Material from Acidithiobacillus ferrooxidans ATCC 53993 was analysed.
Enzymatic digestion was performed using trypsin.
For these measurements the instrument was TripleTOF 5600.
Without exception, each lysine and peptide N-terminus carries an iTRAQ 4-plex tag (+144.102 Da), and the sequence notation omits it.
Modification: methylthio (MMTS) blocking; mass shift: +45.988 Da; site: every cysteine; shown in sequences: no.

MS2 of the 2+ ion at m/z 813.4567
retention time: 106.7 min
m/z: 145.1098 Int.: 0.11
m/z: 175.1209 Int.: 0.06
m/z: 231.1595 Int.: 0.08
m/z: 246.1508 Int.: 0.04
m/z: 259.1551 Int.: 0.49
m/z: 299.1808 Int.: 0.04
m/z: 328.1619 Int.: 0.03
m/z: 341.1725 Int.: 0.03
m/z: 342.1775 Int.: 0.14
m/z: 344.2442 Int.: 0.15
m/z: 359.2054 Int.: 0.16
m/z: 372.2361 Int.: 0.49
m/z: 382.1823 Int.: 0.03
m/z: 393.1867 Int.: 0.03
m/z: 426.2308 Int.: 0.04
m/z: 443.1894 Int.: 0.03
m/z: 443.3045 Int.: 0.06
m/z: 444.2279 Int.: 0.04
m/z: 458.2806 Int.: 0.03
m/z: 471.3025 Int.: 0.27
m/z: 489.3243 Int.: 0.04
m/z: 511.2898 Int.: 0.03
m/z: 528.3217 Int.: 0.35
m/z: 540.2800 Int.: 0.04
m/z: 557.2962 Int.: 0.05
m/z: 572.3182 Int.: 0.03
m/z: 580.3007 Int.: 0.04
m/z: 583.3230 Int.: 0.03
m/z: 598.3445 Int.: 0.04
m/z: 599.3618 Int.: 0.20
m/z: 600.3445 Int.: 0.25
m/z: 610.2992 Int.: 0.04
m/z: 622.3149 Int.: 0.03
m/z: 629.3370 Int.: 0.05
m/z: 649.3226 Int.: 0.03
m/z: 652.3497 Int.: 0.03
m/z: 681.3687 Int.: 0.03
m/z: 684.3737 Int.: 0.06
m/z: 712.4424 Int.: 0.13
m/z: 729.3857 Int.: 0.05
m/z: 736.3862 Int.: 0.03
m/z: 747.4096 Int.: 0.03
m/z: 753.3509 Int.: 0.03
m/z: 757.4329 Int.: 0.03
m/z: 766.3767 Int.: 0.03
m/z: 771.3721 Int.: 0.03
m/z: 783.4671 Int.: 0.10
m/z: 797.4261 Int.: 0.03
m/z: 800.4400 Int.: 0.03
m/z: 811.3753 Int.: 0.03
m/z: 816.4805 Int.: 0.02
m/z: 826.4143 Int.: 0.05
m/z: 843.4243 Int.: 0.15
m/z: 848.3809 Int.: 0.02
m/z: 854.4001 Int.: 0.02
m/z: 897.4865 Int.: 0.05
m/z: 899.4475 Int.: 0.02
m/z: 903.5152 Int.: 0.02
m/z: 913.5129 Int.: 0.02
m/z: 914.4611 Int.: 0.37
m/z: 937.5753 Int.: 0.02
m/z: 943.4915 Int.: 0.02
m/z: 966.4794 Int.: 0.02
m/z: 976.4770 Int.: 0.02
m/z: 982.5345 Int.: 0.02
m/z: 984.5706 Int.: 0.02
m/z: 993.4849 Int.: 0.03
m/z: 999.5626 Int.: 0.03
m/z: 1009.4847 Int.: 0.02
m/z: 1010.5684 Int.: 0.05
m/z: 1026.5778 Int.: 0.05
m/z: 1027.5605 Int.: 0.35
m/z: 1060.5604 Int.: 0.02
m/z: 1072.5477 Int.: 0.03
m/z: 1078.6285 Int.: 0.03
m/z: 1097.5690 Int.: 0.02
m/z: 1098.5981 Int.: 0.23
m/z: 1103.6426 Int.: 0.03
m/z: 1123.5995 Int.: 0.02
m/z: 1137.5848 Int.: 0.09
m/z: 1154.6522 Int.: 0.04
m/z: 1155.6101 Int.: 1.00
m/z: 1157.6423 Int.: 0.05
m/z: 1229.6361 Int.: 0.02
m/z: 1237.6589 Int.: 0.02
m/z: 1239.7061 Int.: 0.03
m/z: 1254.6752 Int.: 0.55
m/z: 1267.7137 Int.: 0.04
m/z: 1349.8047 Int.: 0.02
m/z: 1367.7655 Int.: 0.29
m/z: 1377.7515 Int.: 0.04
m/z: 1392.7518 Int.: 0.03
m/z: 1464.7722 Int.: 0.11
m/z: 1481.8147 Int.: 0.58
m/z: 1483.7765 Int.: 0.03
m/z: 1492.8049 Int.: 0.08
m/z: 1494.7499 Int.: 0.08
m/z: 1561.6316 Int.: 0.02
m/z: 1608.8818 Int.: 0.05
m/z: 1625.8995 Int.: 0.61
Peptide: NIVGAIANEAGIPSR, firm
Modifications: only the fixed ones
Molecular formula: C67[13C]3H120N21[15N]O22
Monoisotopic mass: 1624.9019 Da
Error: -1.8 ppm
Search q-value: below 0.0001
Protein: ATP-dependent RNA helicase DeaD (deaD, A0A2W1K6B6)
Species: Acidithiobacillus ferrooxidans
Stretches of unproven order: A10-I12, P13-S14
Fragment ions: 175.1209 is y1, 359.2054 is y3, 600.3445 is y6, 729.3857 is y7, 843.4243 is y8, 914.4611 is y9, 1027.5605 is y10, 1098.5981 is y11, 1155.6101 is y12, 1254.6752 is y13, 1367.7655 is y14, 684.3737 is y14(2+), 259.1551 is b1, 372.2361 is b2, 471.3025 is b3, 528.3217 is b4, 599.3618 is b5, 712.4424 is b6, 1026.5778 is b9, 1267.7137 is b12, 342.1775 is y3-17, 583.3230 is y6-17, 826.4143 is y8-17, 1237.6589 is y13-17, 511.2898 is b4-17, 1137.5848 is b11-17, 231.1595 is a1, 344.2442 is a2, 443.3045 is a3, 1625.8995 is precursor, 145.1098 is whole tag